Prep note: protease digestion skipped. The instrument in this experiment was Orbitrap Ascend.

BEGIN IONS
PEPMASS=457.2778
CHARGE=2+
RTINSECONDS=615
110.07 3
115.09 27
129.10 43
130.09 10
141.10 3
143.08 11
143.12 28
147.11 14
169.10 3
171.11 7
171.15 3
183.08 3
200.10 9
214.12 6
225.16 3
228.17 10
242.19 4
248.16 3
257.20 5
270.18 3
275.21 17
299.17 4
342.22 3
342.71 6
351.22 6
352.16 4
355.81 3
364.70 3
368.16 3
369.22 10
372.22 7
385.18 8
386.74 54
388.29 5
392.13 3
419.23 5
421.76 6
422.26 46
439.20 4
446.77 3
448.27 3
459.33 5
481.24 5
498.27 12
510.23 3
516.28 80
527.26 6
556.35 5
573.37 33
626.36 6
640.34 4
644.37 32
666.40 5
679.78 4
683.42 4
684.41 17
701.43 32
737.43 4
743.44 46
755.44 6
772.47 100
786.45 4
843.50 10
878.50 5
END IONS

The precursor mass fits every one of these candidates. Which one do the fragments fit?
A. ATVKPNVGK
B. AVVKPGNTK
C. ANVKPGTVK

Result: B, AVVKPGNTK. b and y ions matched to peaks: 2 for A, 11 for B and 2 for C.

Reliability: 0.99
Interpreted peaks: y5 at 516.28, y7 at 743.44, y1-H2O at 129.10, y6 at 644.37, a2 at 143.12, y1 at 147.11, y5-H2O at 498.27, y1-NH3 at 130.09, b2 at 171.11, y7++ at 372.22, y8++ at 421.76, y6-H2O at 626.36, b7 at 666.40, y4 at 419.23, a3 at 242.19, precursor-H2O++ at 448.27, b3 at 270.18, y2 at 248.16
Probably mixed in: AAAQNAIKK [z=2] - b2 at 143.08, b3 at 214.12, y2 at 275.21, y3 at 388.29, y4 at 459.33, b6 at 527.26, y5 at 573.37, b7 at 640.34, y6 at 701.43, y7 at 772.47, y8 at 843.50